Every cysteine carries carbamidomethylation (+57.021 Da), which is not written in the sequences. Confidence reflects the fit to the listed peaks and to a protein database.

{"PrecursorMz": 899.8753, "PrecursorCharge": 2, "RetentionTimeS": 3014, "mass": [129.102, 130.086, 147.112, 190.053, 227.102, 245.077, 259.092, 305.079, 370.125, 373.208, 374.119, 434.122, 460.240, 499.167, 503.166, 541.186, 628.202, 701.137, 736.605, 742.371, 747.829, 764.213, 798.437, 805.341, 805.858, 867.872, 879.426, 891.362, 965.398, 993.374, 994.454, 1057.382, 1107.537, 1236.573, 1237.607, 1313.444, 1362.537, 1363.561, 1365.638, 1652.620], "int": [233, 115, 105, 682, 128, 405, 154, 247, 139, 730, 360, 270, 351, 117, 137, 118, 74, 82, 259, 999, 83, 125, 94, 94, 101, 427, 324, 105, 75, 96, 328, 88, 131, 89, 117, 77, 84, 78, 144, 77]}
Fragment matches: 147.112 y1 +K, 373.208 y3 +PE, 460.240 y4 +S, 742.371 y7 +PNA, 879.426 y8 +H, 994.454 y9 +D, 1107.537 y10 +L, 1236.573 y11 +E, 1365.638 y12 +E, 747.829 y13^2 +E, 805.341 y14^2 +D, 190.053 b1 +[+42.0106]-M[+15.9949], 305.079 b2 +D, 434.122 b3 +E, 1057.382 b8, 1652.620 b14, 129.102 y1-H2O, 130.086 y1-NH3, 370.125 b3-CH4SO, 499.167 b4-CH4SO, 993.374 b8-CH4SO, 1362.537 b12-CH4SO, 867.872 precursor-CH4SO^2, 891.362 precursor-NH3^2, 227.102 internal PE, 245.077 internal DE, 259.092 internal EE, 374.119 internal DEE
Proposed sequence: [+42.0106]-M[+15.9949]DEEELDHPNASPEK
Reliability: secure
Precursor mass error: -0.2 ppm; Bond coverage: 11 of 14; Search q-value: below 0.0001; Organism: Mus musculus; Precursor neutral mass: 1797.736 Da; Order taken from the database: P9-A11, P13-E14

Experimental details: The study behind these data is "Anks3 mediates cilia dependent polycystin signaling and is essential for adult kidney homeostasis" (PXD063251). Sample source (organism): Mus musculus. Experimental condition: strain: Pkd1 flox/flox; Pax8rtTA; TetOCre; material: primary kidney cell culture; extract: anti-Anks3 immunoprecipitate, 75 kDa gel band. The enzyme used for digestion was trypsin. Acquired on Q Exactive Plus.